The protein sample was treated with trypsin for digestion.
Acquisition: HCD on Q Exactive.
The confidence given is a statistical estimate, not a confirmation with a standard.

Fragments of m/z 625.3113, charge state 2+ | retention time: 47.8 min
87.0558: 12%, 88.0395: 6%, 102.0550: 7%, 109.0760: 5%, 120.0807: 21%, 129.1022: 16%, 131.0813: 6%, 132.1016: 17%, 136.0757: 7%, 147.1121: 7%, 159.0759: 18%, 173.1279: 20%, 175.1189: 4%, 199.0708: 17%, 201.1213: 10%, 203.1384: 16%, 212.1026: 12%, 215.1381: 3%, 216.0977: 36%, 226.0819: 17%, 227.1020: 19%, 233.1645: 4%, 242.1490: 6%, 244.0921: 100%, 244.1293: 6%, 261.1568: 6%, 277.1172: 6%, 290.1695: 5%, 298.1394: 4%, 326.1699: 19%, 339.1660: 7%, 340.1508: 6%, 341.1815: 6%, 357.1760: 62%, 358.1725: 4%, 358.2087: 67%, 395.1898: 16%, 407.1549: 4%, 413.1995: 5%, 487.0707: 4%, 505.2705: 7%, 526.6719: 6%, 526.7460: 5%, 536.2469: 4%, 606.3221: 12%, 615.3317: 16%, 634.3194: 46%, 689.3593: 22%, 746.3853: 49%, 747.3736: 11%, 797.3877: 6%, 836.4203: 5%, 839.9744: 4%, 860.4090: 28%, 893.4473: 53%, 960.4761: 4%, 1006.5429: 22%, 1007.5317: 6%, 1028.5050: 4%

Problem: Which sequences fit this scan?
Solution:
- NELFGPSFPNK (confidence 0.99)

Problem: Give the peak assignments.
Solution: y1 at 147.1121; y2 at 261.1568; y3 at 358.2087; y4 at 505.2705; y6 at 689.3593; y7 at 746.3853; y8 at 893.4473; y9 at 1006.5429; b2 at 244.0921; b3 at 357.1760; y1-H2O at 129.1022; y2-NH3 at 244.1293; y3-NH3 at 341.1815; b2-H2O at 226.0819; b3-H2O at 339.1660; b3-NH3 at 340.1508; a1 at 87.0558; a2 at 216.0977; int PN at 212.1026; E immonium at 102.0550; F immonium at 120.0807

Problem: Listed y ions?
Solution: y1, y2, y3, y4, y6, y7, y8 and y9.

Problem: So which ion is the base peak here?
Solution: m/z 244.0921, ion b2, the first 2 residues (NE), charge 1+.